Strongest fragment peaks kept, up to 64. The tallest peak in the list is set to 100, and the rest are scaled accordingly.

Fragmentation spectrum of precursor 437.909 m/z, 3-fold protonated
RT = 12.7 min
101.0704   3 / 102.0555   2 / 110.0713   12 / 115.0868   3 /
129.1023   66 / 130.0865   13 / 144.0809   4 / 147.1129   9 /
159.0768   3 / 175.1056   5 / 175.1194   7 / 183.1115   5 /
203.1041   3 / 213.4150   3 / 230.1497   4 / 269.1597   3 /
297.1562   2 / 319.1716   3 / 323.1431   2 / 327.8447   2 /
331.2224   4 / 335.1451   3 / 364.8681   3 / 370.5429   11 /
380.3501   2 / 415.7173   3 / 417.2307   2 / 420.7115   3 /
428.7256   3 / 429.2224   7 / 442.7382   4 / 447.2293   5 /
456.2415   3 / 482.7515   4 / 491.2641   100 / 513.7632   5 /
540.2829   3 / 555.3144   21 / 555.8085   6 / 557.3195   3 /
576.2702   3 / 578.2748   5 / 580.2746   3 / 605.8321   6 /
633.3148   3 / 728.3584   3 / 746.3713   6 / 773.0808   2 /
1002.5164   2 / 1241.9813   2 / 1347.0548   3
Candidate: TTKPQAQPERR
Confidence: 0.99
Elemental formula: C54H94N20O18
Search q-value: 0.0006
Protein: Ferrochelatase, mitochondrial (Fech, P22315)
Assigned peaks:
101.0704   3 imm Q / 102.0555   2 imm E / 110.0713   12 unknown / 115.0868   3 unknown /
129.1023   66 unknown / 130.0865   13 unknown / 144.0809   4 unknown / 147.1129   9 unknown /
159.0768   3 unknown / 175.1056   5 a2 / 175.1194   7 y1 / 183.1115   5 unknown /
203.1041   3 b2 / 213.4150   3 unknown / 230.1497   4 TK internal / 269.1597   3 unknown /
297.1562   2 PQA internal / 319.1716   3 unknown / 323.1431   2 unknown / 327.8447   2 y8^3 /
331.2224   4 y2 / 335.1451   3 unknown / 364.8681   3 unknown / 370.5429   11 y9^3 /
380.3501   2 unknown / 415.7173   3 unknown / 417.2307   2 unknown / 420.7115   3 unknown /
428.7256   3 unknown / 429.2224   7 unknown / 442.7382   4 y7^2 / 447.2293   5 unknown /
456.2415   3 unknown / 482.7515   4 y8-NH3^2 / 491.2641   100 y8^2 / 513.7632   5 unknown /
540.2829   3 y4-NH3 / 555.3144   21 y9^2 / 555.8085   6 unknown / 557.3195   3 y4 /
576.2702   3 unknown / 578.2748   5 unknown / 580.2746   3 unknown / 605.8321   6 y10^2 /
633.3148   3 unknown / 728.3584   3 unknown / 746.3713   6 unknown / 773.0808   2 unknown /
1002.5164   2 unknown / 1241.9813   2 unknown / 1347.0548   3 unknown

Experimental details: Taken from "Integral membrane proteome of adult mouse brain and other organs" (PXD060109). Species sampled: Mus musculus. Digestion was done with trypsin.